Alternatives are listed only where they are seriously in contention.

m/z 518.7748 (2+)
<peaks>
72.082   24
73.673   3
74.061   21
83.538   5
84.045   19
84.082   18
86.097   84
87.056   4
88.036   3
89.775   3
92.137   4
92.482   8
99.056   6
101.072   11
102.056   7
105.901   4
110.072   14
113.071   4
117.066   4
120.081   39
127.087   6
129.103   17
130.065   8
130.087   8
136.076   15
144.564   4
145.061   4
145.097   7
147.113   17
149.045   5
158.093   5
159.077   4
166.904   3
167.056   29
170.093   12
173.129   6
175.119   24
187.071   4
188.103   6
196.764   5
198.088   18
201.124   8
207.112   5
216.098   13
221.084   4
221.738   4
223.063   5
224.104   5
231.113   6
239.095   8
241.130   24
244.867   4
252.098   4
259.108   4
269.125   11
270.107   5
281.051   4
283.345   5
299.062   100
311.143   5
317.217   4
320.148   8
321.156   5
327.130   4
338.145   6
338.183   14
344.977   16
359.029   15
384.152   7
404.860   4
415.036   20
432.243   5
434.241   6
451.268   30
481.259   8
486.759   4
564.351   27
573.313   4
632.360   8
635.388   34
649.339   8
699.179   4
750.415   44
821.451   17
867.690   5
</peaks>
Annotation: L/I immonium 86.097, y6 750.415, y5 635.388, y3 451.268, y4 564.351, y1 175.119, T immonium 74.061, b3-H2O 198.088, y7 821.451, Y immonium 136.076, y2 338.183, b3 216.098, b4-H2O 269.125, y9-H2O 2+ 481.259, b5-H2O 384.152, y3-NH3 434.241, a3 188.103, y2-NH3 321.156, y1-NH3 158.093, a2 87.056
ID: GGTADALLYR
Assignment confidence: 0.99
Elemental formula: C45H73N13O15
Theoretical neutral mass: 1035.5349 Da
Intensity explained: 38%
Backbone bonds with an ion: 7 of 9

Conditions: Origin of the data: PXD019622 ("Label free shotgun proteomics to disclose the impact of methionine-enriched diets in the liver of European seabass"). The sample was obtained from Dicentrarchus labrax. Conditions of this sample: material: liver; time: 85 days of feeding. Digestion protease: trypsin. Source instrument: Q Exactive.